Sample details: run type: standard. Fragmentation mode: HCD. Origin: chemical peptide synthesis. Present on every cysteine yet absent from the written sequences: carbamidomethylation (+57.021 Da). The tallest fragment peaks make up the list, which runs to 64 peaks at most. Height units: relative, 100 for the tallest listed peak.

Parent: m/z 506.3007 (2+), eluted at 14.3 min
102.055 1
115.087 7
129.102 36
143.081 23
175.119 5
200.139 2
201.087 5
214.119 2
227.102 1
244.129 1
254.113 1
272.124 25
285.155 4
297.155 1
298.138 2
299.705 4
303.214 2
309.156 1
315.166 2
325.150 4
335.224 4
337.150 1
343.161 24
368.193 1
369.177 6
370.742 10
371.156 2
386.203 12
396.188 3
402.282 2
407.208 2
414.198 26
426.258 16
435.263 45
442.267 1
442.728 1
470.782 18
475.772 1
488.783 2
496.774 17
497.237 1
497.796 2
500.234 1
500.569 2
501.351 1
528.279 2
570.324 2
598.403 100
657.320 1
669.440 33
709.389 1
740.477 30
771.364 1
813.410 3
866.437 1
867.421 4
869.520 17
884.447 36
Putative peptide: AAEAAPVVKR
Probability: 0.99
Elemental formula: C44H78N14O13
Calculated mass: 1010.5873 Da
Matched intensity: 76%
Backbone bonds with an ion: 9 of 9
Order not shown by the fragments: none
Fragment matches:
imm(E): 102.06
a2: 115.09
b2: 143.08
y1: 175.12
int(AE): 201.09
a3: 244.13
b3-H2O: 254.11
b3: 272.12
y5 2+: 299.71
y2: 303.21
a4: 315.17
b4-H2O: 325.15
y6 2+: 335.22
b4: 343.16
int(EAAP): 369.18
y7 2+: 370.74
a5: 386.20
b5-H2O: 396.19
y3: 402.28
b5: 414.20
y8-H2O 2+: 426.26
y8 2+: 435.26
y9 2+: 470.78
y4: 501.35
y5: 598.40
y6: 669.44
b8: 709.39
y7: 740.48
y8: 869.52